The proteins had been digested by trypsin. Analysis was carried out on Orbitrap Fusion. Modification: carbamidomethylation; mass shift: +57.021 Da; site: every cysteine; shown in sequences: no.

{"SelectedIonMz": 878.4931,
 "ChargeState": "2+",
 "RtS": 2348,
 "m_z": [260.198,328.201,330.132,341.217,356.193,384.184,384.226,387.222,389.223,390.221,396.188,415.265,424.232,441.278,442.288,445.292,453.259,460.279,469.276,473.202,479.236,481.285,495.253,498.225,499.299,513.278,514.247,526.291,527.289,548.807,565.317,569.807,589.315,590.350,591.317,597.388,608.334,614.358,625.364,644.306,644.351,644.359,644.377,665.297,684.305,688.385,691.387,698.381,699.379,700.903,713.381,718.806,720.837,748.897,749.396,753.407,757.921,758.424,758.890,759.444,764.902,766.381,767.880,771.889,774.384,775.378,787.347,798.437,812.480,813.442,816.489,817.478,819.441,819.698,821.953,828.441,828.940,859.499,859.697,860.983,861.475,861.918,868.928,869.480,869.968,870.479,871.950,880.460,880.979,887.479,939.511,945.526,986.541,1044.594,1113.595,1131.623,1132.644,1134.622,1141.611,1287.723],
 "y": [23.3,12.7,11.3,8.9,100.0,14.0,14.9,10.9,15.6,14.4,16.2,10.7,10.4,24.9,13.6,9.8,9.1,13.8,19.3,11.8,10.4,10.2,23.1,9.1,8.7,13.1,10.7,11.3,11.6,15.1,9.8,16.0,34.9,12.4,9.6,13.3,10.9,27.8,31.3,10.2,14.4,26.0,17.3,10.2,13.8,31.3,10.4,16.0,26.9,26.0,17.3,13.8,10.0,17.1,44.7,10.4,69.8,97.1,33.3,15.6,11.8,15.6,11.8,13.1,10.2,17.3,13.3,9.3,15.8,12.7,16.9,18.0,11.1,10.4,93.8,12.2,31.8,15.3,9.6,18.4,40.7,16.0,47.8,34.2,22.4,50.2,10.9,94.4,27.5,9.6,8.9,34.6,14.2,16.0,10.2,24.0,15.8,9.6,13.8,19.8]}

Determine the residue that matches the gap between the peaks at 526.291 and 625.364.
The spacing comes out at 99.073. That corresponds to valine (V), residue mass 99.068.

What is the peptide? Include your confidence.
1. IQNLGVSVEKVEEALK (very strong, 99%)

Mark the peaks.
260.198 y2, 460.279 y4, 589.315 y5, 688.385 y6, 816.489 y7, 945.526 y8, 1044.594 y9, 1131.623 y10, 1287.723 y12, 644.359 y12^2, 700.903 y13^2, 757.921 y14^2, 821.953 y15^2, 356.193 b3, 469.276 b4, 526.291 b5, 625.364 b6, 713.381 b13^2, 748.897 b14^2, 1113.595 y10-H2O, 813.442 y15-NH3^2, 608.334 b6-NH3, 328.201 a3, 441.278 a4, 869.480 prec-H2O^2, 869.968 prec-NH3^2, 384.226 int(NLGV), 758.424 y14^2 iso1

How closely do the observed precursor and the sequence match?
Computed m/z 878.4962, giving -3.5 ppm error.